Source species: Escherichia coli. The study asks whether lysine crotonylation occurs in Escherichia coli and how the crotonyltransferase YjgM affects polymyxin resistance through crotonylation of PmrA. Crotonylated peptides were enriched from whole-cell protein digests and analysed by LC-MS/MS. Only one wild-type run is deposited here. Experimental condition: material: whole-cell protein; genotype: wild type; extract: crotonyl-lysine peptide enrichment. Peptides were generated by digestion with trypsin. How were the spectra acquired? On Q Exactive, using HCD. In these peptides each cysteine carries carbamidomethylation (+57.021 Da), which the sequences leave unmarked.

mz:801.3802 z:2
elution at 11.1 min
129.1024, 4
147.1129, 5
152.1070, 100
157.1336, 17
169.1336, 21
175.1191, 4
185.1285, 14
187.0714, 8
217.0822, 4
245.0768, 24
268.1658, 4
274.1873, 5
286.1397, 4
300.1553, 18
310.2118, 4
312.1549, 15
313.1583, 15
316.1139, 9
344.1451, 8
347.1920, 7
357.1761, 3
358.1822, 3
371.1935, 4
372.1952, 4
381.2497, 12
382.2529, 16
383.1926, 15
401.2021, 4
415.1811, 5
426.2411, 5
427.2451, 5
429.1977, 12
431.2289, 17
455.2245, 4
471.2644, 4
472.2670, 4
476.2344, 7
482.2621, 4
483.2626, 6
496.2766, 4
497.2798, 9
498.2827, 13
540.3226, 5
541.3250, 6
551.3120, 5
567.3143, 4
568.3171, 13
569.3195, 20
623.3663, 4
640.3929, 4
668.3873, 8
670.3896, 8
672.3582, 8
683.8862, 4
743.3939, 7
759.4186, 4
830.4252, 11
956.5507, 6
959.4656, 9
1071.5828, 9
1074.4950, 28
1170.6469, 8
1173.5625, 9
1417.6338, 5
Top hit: LADEVDESAK[+68.0262]EAEK (prob. 0.99)
Chemical formula: C67H108N16O29
Calculated monoisotopic mass: 1600.7468 Da
Precursor mass error: -0.6 ppm
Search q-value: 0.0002
Measured neutral mass: 1600.746 Da
Order not shown by the fragments: L1-A2, A12-E13
Marked peaks:
ion	m/z
y_9	1074.4950
b_3	300.1553
a_2	157.1336
b_2	185.1285
b_4	429.1977
y_7	830.4252
y_8	959.4656
y_10	1173.5625
int ADE	316.1139
int DEV	344.1451
y_5	672.3582
y_4	476.2344
y_6	743.3939
y_3	347.1920
int ADEV	415.1811
y_12	1417.6338
y_1	147.1129
a_4	401.2021
y_1-H2O	129.1024